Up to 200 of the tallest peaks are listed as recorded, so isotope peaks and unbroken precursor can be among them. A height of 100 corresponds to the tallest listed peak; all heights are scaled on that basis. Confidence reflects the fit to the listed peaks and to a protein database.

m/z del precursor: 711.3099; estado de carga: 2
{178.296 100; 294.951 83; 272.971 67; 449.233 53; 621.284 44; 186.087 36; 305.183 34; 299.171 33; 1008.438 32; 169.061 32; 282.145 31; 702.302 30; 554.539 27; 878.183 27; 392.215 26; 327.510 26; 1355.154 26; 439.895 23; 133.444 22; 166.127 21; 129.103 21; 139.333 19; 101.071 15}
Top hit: QGLDDGSQGDGSGTK
How sure: 99%
Lower-ranked matches: none close
PTMs: none | Intensity explained: 47% | Bonds covered: 7 of 14 | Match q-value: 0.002 | Measured neutral mass: 1420.605 Da | Residues whose order the peaks leave open: Q1-G2, D5-Q8, G9-D10, G13-K15
Ions assigned: a1 = 101.071, y1-18 = 129.103, b2-17 = 169.061, b2 = 186.087, b3-17 = 282.145, b3 = 299.171, y3 = 305.183, y4 = 392.215, y5 = 449.233, y7 = 621.284, precursor-18^2 = 702.302, y11 = 1008.438

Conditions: Organism: Xenopus laevis. Recorded for this sample: material: egg extract replicating chromatin; fraction: band 03. The protease used was trypsin. Data were collected on Orbitrap Fusion Lumos.